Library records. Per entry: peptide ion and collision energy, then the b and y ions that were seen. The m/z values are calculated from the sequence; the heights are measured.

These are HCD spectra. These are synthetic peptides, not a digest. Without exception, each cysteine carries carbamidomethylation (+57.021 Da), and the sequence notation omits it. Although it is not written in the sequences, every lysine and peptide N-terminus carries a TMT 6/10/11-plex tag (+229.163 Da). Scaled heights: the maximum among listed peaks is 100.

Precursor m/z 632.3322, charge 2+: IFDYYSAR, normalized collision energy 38
175.119 62 y1
246.156 7 y2
333.188 7 y3
343.254 33 b1
461.209 1 y7 2+
490.323 11 b2
496.251 6 y4
605.350 100 b3
659.315 99 y5
768.413 43 b4
774.342 11 y6
921.410 26 y7
931.476 14 b5
1018.508 8 b6

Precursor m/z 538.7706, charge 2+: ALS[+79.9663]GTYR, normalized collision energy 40
175.119 100 y1
301.207 24 b1
338.182 10 y2
414.291 9 b2
496.251 13 y4

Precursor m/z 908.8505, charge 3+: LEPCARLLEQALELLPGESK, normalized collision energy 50
343.254 56 b1
373.716 1 y5 2+
376.276 25 y1
463.308 37 y2
472.297 100 b2
478.763 8 b6 2+
535.305 2 b7 2+
569.350 7 b3
591.847 2 b8 2+
592.350 10 y3
643.382 2 y10 2+
649.372 28 y4
656.368 8 b9 2+
707.411 6 y11 2+
720.398 12 b10 2+
729.380 21 b4
746.425 42 y5
755.916 8 b11 2+
800.417 14 b5
812.458 10 b12 2+
859.509 3 y6
876.979 2 b13 2+
956.518 2 b6
998.586 2 y16 2+
1069.603 1 b7
1182.687 1 b8
1311.729 3 b9
1439.788 3 b10

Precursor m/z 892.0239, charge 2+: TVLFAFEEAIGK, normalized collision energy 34
331.218 66 b1
376.276 30 y1
430.286 90 b2
433.297 96 y2
543.370 100 b3
546.381 38 y3
617.418 40 y4
690.439 68 b4
746.461 31 y5
761.476 59 b5
875.504 29 y6
908.544 24 b6
1022.572 42 y7
1037.587 25 b7
1093.609 44 y8
1166.630 29 b8
1237.667 29 b9
1240.677 37 y9
1350.751 15 b10
1353.762 25 y10
1407.772 4 b11
1452.830 10 y11

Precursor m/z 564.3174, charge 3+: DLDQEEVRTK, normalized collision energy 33
317.216 2 y3 2+
345.197 10 b1
366.750 95 y4 2+
376.276 8 y1
431.271 21 y5 2+
458.281 4 b2
477.323 17 y2
559.822 100 y7 2+
573.308 57 b3
607.814 9 b8 2+
658.338 1 b9 2+
673.878 17 y9 2+
701.367 10 b4
830.409 16 b5
959.452 26 b6

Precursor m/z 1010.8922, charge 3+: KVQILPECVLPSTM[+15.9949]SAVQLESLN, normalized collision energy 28
133.061 4 y1
246.145 3 y2
333.177 2 y3
462.219 2 y4
464.323 3 b4 2+
520.865 13 b5 2+
575.304 2 y5
633.913 3 b7 2+
703.362 3 y6
713.928 11 b8 2+
763.462 34 b9 2+
820.005 100 b10 2+
868.531 1 b11 2+
912.047 4 b12 2+
927.639 1 b4
962.571 3 b13 2+
1036.088 3 b14 2+
1040.723 8 b5
1079.604 2 b15 2+
1115.123 6 b16 2+
1164.657 12 b17 2+
1228.687 4 b18 2+
1285.229 1 b19 2+
1349.750 2 b20 2+
1392.667 4 y13
1525.918 1 b9
1639.002 4 b10

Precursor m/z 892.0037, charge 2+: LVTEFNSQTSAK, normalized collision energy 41
343.254 100 b1
376.276 39 y1
442.323 50 b2
447.313 21 y2
534.345 21 y3
543.370 26 b3
635.393 18 y4
672.413 42 b4
763.451 5 y5
819.481 13 b5
850.483 10 y6
933.524 12 b6
964.526 6 y7
1020.556 5 b7
1111.594 4 y8
1148.615 3 b8
1240.637 1 y9
1249.663 1 b9
1341.685 2 y10
1440.753 1 y11